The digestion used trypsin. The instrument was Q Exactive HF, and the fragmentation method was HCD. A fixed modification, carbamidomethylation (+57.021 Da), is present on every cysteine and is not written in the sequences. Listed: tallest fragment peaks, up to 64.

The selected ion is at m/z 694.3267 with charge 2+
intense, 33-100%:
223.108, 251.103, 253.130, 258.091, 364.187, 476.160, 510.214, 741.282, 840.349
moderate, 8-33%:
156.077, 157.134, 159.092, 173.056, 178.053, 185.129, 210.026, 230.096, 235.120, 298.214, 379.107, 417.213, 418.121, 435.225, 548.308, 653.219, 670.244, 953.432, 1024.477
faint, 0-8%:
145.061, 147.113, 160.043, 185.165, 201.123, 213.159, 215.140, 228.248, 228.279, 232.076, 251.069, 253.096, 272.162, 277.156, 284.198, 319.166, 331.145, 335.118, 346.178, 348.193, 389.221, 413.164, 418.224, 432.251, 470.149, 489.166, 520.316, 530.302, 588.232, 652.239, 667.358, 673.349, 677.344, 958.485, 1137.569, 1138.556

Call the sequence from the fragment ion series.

With a charge of 2+, the precursor at m/z 694.3267 amounts to 1386.639 Da as a neutral molecule.

We read the y series from the C-terminus, starting from water plus a proton (19.018):
y1 156.077: +137.059 = H
y2 253.130: +97.053 = P
y3 413.164: +160.034 = C(+57.02)
y4 510.214: +97.050 = P
y5 670.244: +160.030 = C(+57.02)
y6 741.282: +71.038 = A
y7 840.349: +99.067 = V
y8 953.432: +113.083 = L/I
y9 1024.477: +71.045 = A
Step from the final y ion to the whole peptide (MH+): 363.17 = a gap, not read here

b ions: N-terminus first, starting mass one proton (1.007):
b2 251.103: +250.096 = perhaps S + Y (order unknown)
b3 364.187: +113.084 = L/I
b4 435.225: +71.038 = A
b5 548.308: +113.083 = L/I

That gives {250.096}LALVACPCPH; these steps do not settle the rest. L = Leu or Ile.

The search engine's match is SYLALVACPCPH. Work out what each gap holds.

250.096: SY, 250.095 by calculation
Peptide mass: 1386.642 Da (calculated).

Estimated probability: 0.99
Peak labels:
y1 156.077
int. LA-28 157.134
int. LA 185.129
int. LV-28 185.165
int. LV 213.159
a2 223.108
int. CP-28 230.096
int. AC 232.076
y2-18 235.120
b2 251.103
y2 253.130
int. CP 258.091
int. YL 277.156
int. ALV 284.198
int. LAL 298.214
int. VAC 331.145
b3-18 346.178
int. YLA 348.193
b3 364.187
y3 413.164
b4-18 417.213
int. CPC 418.121
b4 435.225
y4 510.214
a5 520.316
b5-18 530.302
b5 548.308
y5 670.244
y6 741.282
y7 840.349
y8 953.432
y9 1024.477